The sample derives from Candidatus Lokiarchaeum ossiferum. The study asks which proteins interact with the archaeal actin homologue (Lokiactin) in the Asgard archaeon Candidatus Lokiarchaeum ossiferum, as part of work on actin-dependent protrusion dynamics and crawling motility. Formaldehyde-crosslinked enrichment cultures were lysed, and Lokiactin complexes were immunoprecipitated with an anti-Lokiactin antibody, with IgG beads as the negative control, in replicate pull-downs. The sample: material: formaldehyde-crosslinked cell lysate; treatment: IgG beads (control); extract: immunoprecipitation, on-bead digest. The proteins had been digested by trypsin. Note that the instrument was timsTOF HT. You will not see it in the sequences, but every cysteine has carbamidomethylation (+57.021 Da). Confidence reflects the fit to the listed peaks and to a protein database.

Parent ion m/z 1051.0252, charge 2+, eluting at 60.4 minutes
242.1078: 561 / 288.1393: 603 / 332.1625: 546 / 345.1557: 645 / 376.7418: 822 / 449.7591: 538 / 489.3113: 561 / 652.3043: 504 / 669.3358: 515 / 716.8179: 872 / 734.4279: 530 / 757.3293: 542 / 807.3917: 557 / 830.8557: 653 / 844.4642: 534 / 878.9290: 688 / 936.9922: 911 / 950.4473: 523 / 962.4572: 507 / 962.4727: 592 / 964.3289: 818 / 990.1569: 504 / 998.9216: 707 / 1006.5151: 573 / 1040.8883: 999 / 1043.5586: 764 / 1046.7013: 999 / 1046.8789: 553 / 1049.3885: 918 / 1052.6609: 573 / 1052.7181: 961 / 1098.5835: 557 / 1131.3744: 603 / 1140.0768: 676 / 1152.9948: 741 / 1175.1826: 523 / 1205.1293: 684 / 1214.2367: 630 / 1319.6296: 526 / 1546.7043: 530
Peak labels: 345.16: b3; 652.30: b6-NH3; 669.34: b6; 878.93: y15++; 962.47: y8; 1319.63: y11
Call: MVNPNIIEEVDTEIEIDK - toss-up, 60%
Observed mass: 2100.036 Da